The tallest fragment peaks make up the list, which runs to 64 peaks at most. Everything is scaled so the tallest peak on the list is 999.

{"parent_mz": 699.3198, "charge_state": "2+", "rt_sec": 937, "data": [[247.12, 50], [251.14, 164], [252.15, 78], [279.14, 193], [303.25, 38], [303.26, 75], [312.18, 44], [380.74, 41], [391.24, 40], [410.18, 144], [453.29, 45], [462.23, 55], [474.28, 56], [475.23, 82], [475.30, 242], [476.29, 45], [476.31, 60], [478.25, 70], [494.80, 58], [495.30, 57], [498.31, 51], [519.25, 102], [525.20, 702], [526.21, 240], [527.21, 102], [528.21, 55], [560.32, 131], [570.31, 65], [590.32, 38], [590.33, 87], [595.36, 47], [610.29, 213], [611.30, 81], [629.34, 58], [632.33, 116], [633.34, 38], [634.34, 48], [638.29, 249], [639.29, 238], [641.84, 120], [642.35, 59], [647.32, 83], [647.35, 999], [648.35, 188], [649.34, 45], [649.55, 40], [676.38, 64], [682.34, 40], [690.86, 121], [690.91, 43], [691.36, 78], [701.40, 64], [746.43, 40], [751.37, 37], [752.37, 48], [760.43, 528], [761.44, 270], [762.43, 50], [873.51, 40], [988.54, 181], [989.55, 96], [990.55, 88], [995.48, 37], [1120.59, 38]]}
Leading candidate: DYMDIIGN[Deamidated]GDRK (very likely)
Theoretical neutral mass: 1396.6293 Da
Precursor error: -3.0 ppm
Matched intensity: 66%
Backbone bonds with an ion: 9 of 11
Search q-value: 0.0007
Protein: Vacuolar basic amino acid transporter VSB1 (VSB1, P53273)
Organism: Saccharomyces cerevisiae
Order taken from the database: G9-D10, R11-K12
Peak identities:
303.26: y2
475.30: y4
590.33: y5
647.35: y6
760.43: y7
380.74: y7^2
873.51: y8
988.54: y9
494.80: y9^2
560.32: y10^2
641.84: y11^2
279.14: b2
410.18: b3
525.20: b4
638.29: b5
751.37: b6
629.34: y6-18
251.14: a2
610.29: a5
476.29: y4 M+1
526.21: b4 M+1
648.35: y6 M+1
761.44: y7 M+1
989.55: y9 M+1

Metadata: Taxon: Saccharomyces cerevisiae. The proteins were cleaved with trypsin. MS2 resolution: low (0.5 m/z tolerance).